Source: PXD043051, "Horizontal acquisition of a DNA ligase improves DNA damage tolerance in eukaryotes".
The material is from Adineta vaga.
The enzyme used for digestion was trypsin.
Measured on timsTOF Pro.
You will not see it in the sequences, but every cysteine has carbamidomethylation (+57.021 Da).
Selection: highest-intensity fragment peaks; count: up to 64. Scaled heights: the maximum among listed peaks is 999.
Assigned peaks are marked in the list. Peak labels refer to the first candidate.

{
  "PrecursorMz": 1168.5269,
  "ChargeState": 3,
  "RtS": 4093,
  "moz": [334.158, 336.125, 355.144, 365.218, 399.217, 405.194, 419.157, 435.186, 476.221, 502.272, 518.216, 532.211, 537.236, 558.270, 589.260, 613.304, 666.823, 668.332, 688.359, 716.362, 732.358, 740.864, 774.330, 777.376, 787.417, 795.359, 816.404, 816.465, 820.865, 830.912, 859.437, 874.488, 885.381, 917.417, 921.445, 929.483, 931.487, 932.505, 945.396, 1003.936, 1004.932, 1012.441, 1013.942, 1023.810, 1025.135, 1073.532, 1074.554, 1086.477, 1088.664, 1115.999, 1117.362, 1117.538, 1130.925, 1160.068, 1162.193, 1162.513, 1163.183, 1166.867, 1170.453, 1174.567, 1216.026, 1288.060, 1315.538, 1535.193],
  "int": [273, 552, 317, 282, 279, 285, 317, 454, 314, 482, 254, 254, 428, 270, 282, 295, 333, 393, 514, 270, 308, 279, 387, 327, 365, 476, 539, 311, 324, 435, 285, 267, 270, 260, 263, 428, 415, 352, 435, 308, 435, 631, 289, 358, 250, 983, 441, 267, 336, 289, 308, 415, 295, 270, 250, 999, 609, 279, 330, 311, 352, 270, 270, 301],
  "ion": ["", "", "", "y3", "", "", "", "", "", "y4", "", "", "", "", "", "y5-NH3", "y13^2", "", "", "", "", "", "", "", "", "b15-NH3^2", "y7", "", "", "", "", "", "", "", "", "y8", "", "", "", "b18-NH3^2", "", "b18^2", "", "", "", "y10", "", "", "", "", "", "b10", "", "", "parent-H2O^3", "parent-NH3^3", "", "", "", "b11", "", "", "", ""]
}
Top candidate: EGYVTPVKDQGQCGSCWAFSATGSLEGQHFAK via the M+1 peak
Estimated confidence: 30%
Other contenders: EGYVTPVKDQGQ[Deamidated]CGSCWAFSATGSLEGQHFAK - 30%; EGYVTPVKDQ[Deamidated]GQCGSCWAFSATGSLEGQHFAK - 10%
Measured neutral mass: 3502.559 Da (M+1 peak)